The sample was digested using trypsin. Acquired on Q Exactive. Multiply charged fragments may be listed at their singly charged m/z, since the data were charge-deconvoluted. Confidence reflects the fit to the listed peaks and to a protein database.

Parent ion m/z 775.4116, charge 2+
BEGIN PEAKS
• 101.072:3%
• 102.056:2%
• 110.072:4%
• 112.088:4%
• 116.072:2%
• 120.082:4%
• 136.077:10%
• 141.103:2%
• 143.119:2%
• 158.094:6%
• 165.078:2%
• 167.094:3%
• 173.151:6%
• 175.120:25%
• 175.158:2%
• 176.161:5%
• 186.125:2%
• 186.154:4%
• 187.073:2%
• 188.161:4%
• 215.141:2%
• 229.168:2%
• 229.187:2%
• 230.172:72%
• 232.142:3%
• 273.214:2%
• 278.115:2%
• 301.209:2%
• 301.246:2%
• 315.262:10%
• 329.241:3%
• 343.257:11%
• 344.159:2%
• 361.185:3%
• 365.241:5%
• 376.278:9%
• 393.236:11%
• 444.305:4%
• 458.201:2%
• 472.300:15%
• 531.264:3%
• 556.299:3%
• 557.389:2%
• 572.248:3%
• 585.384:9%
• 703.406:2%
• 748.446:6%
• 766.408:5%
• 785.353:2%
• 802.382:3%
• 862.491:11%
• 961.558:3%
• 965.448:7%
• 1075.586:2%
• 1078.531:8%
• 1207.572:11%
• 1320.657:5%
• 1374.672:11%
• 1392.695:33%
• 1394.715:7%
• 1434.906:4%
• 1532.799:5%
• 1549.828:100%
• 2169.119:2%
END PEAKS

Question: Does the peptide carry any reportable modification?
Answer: Yes (a TMT 6/10/11-plex tag on the N-terminus).

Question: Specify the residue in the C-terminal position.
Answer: Arginine, R.

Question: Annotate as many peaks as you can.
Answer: 102.056: Imm-E, 112.088: Imm-R-NH3, 136.077: Imm-Y, 158.094: y1-NH3, 175.120: y1, 230.172: cleaved tag, 315.262: a1, 343.257: b1, 344.159: y3-NH3, 361.185: y3, 444.305: a2, 458.201: y4-NH3, 472.300: b2, 557.389: a3, 572.248: y5-NH3, 585.384: b3, 748.446: b4, 766.408: p-H2O^2+, 785.353: y7-NH3, 802.382: y7, 862.491: b5, 961.558: b6, 965.448: y8, 1078.531: y9, 1207.572: y10, 1549.828: p

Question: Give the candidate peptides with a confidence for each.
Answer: (tmt)-IELYNVNNGER
How sure: 99%
Could also be: none found

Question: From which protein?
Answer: Aspartate 1-decarboxylase (panD, Q9ZHI5), residues 44 to 54.

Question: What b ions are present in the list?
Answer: b1, b2, b3, b4, b5 and b6.